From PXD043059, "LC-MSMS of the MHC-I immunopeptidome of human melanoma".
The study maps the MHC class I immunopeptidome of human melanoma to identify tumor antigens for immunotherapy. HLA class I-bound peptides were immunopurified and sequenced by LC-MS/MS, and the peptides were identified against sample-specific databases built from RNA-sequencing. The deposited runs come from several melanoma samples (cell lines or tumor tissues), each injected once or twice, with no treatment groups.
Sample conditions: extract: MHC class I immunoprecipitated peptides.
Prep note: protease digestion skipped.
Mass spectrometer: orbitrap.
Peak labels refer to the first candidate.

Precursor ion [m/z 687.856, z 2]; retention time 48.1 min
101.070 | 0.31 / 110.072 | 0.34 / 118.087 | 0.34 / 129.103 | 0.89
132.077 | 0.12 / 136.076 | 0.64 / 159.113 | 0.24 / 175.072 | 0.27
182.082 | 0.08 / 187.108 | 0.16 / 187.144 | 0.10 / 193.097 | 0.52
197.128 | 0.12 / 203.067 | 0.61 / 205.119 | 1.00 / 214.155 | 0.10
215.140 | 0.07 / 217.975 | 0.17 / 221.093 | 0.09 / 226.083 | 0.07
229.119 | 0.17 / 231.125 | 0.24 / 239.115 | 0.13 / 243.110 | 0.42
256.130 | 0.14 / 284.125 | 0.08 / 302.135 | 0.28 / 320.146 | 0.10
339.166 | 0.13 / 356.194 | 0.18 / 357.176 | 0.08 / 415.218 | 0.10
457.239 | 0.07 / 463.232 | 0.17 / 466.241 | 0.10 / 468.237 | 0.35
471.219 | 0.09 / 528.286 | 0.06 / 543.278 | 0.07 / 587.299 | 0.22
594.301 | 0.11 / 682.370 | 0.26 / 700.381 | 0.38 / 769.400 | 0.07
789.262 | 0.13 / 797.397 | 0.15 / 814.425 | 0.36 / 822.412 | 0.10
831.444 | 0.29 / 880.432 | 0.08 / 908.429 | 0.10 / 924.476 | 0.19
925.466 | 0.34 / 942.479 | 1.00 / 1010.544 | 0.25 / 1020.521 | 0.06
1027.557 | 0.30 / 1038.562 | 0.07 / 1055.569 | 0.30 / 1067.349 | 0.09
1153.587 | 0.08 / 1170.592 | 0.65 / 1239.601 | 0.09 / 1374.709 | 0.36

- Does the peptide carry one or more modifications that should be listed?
  Nope.

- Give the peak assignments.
  118.09 → y1 +V
205.12 → y2 +S
320.15 → y3 +D
221.09 → b2 +GY
587.30 → b5 +KHT
700.38 → b6 +L
814.43 → b7 +N
942.48 → b8 +Q
1055.57 → b9 +I
528.29 → b9++
1170.59 → b10 +D
187.11 → y2-H2O
302.14 → y3-H2O
415.22 → y4-H2O
543.28 → y5-H2O
468.24 → b4-H2O
682.37 → b6-H2O
797.40 → b7-NH3
924.48 → b8-H2O
463.23 → b8-NH3++
193.10 → a2
1374.71 → precursor
175.07 → int DS-CO
187.14 → int TL-CO
197.13 → int TL-H2O
203.07 → int DS
215.14 → int TL
229.12 → int ID
239.12 → int HT
243.11 → int NQ
356.19 → int LNQ
357.18 → int QID
457.24 → int TLNQ
466.24 → int HTLN
471.22 → int NQID
101.07 → imm(Q)
110.07 → imm(H)
136.08 → imm(Y)

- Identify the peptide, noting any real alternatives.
  GYKHTLNQIDSV [99%]

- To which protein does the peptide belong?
  Alpha-2-HS-glycoprotein (AHSG, P12763, Bos taurus), residues 55 to 66.

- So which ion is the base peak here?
  m/z 205.119 represents y2, namely the last 2 residues (SV), charge 1+.

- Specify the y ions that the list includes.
  y1, y2 and y3.

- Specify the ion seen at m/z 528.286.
  The signal at m/z 528.286 is annotated b9++: the first 9 residues (GYKHTLNQI), charge 2+.